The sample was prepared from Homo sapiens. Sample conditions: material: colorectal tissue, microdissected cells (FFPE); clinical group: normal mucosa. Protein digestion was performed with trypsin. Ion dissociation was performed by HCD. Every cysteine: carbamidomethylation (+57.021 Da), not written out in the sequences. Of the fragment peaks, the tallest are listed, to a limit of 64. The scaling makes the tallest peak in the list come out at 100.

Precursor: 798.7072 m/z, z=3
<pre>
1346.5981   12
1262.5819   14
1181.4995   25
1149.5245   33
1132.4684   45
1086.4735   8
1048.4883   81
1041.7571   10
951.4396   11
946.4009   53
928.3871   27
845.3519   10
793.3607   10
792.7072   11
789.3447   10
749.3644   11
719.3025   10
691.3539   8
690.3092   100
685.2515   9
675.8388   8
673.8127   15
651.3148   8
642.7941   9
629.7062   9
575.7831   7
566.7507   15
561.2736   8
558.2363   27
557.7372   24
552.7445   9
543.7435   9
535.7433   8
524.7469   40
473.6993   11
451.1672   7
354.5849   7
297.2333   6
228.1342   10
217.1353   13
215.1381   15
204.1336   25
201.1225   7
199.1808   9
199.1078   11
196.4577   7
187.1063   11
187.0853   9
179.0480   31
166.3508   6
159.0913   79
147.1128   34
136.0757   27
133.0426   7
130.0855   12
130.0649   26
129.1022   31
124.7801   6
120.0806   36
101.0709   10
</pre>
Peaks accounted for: 1048.4883 y9 | 159.0913 Imm-W | 946.4009 b8 | 1132.4684 b9 | 524.7469 y9 2+ | 120.0806 Imm-F | 147.1128 y1 | 1149.5245 y10 | 129.1022 y1-H2O | 558.2363 b9-NH3 2+ | 928.3871 b8-H2O | 204.1336 y2 | 557.7372 b9-H2O 2+ | 673.8127 b11 2+ | 566.7507 b9 2+ | 215.1381 int(LT) | 1346.5981 b11 | 130.0855 y1-NH3 | 951.4396 y8 | 199.1078 int(TP) | 473.6993 b8 2+ | 187.1063 y2-NH3 | 792.7072 p-H2O 3+ | 845.3519 b7 | 561.2736 y5 | 133.0426 a1
Assignment: CIRNEDGTWLTPNEFEVEGK [0.90]
Chemical formula: C103H156N28O36S; Monoisotopic mass: 2393.0958 Da; Error: +1.7 ppm; Backbone bonds with an ion: 9 of 19; Taxon: Homo sapiens; Neutral mass: 2393.100 Da